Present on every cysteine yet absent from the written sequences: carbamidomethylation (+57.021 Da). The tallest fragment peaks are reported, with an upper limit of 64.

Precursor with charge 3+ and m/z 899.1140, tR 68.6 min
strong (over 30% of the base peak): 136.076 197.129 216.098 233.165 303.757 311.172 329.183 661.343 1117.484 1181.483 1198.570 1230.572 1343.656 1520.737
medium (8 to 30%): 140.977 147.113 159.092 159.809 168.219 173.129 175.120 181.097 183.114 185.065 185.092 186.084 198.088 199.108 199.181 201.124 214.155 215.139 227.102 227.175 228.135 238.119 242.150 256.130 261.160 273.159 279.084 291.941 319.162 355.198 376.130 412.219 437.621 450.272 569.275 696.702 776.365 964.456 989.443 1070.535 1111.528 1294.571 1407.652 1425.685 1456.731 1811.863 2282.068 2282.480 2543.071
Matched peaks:
147.113 y1
319.162 y3
661.343 y5
776.365 y6
1181.483 y9
1294.571 y10
1407.652 y11
1520.737 y12
201.124 b2
329.183 b3
1117.484 y9-CH4SO
1230.572 y10-CH4SO
1343.656 y11-CH4SO
183.114 b2-H2O
311.172 b3-H2O
173.129 a2
238.119 internal-GPT-H2O
256.130 internal-GPT
355.198 internal-GPTV
159.092 immonium W
Peptide: ISQLTM[Oxidation]MGPTVLLIEM[Oxidation]EDWRGDK [0.55]; or ISQLTMM[Oxidation]GPTVLLIEM[Oxidation]EDWRGDK [0.35]
Positional isomers that this scan does not fully resolve.
Source protein: Fibrinogen beta chain (FGB, F6PH38)
Species: Equus caballus
Observed mass: 2694.320 Da

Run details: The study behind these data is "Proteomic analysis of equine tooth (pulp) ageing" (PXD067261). Derived from Equus caballus. The sample: material: dental pulp of cheek tooth; extract: guanidine hydrochloride extract. Peptides were generated by digestion with trypsin. Analysis was carried out on Q Exactive HF.